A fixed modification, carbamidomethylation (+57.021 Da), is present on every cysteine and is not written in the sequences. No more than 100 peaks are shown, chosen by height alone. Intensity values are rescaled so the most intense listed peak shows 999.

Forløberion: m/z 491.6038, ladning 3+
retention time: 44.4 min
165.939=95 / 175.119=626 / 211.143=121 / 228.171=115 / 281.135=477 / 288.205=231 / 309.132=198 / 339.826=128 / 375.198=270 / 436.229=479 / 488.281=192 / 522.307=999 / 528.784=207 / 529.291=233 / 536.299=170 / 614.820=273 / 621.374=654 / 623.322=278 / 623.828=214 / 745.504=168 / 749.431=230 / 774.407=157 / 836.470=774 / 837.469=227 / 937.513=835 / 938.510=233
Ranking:
  VKGGGHTSQVYAIR [99%]
Monoisotopic mass: 1471.7896 Da
Explained intensity: 71%
Bonds covered: 8 of 13
Residues the ladder does not order: V1-K2, G3-H6, Y11-A12
Ions assigned: y1 at 175.119, b2-NH3 at 211.143, b2 at 228.171, y2 at 288.205, int GGGH at 309.132, y4 at 522.307, y9-H2O 2+ at 528.784, b6 at 536.299, y5 at 621.374, y12 2+ at 623.322, y12 2+ isotope at 623.828, y6 at 749.431, y7 at 836.470, y7 isotope at 837.469, y8 at 937.513, y8 isotope at 938.510

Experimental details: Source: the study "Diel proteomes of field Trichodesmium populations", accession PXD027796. Field populations of the nitrogen-fixing cyanobacterium Trichodesmium were sampled over a diel cycle in the subtropical Atlantic to follow day-night oscillations of the proteome. Colonies were collected in biological triplicate at several time points, and the study asks how photosynthesis and nitrogen fixation can occur together during the day. Experimental condition: organism: Trichodesmium; material: colonies of mixed morphology; setting: open ocean surface, subtropical Atlantic; extract: SDS protein extract, tryptic digest. The protease here was trypsin. Source instrument: Q Exactive HF.